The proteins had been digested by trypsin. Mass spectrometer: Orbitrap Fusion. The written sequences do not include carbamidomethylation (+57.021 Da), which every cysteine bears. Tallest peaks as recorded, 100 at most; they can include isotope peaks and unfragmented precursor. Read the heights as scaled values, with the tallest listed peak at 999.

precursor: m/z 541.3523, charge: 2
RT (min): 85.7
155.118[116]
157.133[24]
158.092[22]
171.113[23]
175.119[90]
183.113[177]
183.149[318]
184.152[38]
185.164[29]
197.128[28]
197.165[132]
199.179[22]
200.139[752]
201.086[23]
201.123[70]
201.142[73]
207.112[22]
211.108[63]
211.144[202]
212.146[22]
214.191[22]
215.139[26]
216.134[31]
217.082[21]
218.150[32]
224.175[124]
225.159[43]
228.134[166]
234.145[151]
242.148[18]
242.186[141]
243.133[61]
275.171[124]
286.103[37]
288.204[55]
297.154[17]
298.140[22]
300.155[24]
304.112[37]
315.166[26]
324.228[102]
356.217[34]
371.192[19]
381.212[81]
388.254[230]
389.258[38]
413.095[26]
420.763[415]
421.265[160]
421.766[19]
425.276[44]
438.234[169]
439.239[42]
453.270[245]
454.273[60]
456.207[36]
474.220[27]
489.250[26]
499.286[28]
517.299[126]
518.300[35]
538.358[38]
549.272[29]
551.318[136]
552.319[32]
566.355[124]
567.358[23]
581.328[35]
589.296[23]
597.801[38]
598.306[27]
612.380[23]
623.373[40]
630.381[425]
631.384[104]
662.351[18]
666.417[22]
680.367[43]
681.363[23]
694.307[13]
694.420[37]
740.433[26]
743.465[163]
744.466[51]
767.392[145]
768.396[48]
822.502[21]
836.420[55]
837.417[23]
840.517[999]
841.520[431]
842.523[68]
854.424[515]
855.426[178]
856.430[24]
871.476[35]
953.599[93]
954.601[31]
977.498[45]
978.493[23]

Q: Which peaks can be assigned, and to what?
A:
mz,ion
200.139,y2-H2O
201.123,y2-NH3
201.142,y2-H2O M+1
214.191,a2
218.150,y2
224.175,b2-H2O
225.159,b2-NH3
242.148,IGA internal
242.186,b2
275.171,y3
300.155,EIG internal
324.228,LPI internal
356.217,ILE internal
371.192,EIGA internal
388.254,y4
389.258,y4 M+1
420.763,y8²⁺
421.265,y8²⁺ M+1
421.766,y8²⁺ M+2
453.270,PILE internal
454.273,PILE internal M+1
499.286,y5-H2O
517.299,y5
518.300,y5 M+1
566.355,PILEI internal
567.358,PILEI internal M+1
623.373,PILEIG internal
630.381,y6
631.384,y6 M+1
743.465,y7
744.466,y7 M+1
822.502,y8-H2O
840.517,y8
841.520,y8 M+1
842.523,y8 M+2
953.599,y9
954.601,y9 M+1

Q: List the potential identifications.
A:
1. KLPILEIGAK (prob. 0.99)
Likely co-fragmented peptide: NLSSELGFSK (2+, m/z 541.28): b2 228.134, y2 234.145, b3 315.166, y3 381.212, y4 438.234, y5 551.318, y7 767.392, y8 854.424